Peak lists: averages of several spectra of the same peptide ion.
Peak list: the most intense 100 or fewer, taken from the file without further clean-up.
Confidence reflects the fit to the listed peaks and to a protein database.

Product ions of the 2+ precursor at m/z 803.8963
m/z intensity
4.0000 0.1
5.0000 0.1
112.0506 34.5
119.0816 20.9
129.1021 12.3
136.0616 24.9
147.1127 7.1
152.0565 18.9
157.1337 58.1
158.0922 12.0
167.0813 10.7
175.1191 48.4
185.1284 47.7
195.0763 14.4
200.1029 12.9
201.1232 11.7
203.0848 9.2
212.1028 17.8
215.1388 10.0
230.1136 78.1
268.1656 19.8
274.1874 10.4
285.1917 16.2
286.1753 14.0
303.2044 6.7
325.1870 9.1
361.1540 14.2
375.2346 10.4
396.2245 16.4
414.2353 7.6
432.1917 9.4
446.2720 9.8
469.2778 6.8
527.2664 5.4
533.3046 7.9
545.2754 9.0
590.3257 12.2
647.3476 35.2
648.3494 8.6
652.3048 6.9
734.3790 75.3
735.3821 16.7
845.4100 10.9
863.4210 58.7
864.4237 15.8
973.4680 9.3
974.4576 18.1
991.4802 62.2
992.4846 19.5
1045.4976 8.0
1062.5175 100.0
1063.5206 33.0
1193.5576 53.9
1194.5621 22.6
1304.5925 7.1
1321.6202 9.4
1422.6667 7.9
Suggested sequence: ALTQMAQESGGSATVR (confidence 99%)
Mods: none
Formula: C64H111N21O25S
Backbone bonds with an ion: 14 of 15
Peaks accounted for:
  157.13 a2
  158.09 y1-NH3
  175.12 y1
  185.13 b2
  200.10 AQ internal
  201.12 TV internal
  203.08 MA internal
  212.10 TQ-H2O internal
  215.14 LT internal
  230.11 TQ internal
  268.17 b3-H2O
  274.19 y2
  286.18 b3
  361.15 TQM internal
  375.23 y3
  396.22 b4-H2O
  414.24 b4
  432.19 TQMA internal
  446.27 y4
  527.27 b5-H2O
  533.30 y5
  545.28 b5
  590.33 y6
  647.35 y7
  648.35 y7 isotope
  652.30 y13-H2O++
  734.38 y8
  735.38 y8 isotope
  845.41 y9-H2O
  863.42 y9
  864.42 y9 isotope
  973.47 y10-H2O
  974.46 y10-NH3
  991.48 y10
  992.48 y10 isotope
  1045.50 y11-NH3
  1062.52 y11
  1063.52 y11 isotope
  1193.56 y12
  1194.56 y12 isotope
  1304.59 y13-NH3
  1321.62 y13
  1422.67 y14

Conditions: The origin of the sample is Escherichia coli. Fragmentation: HCD.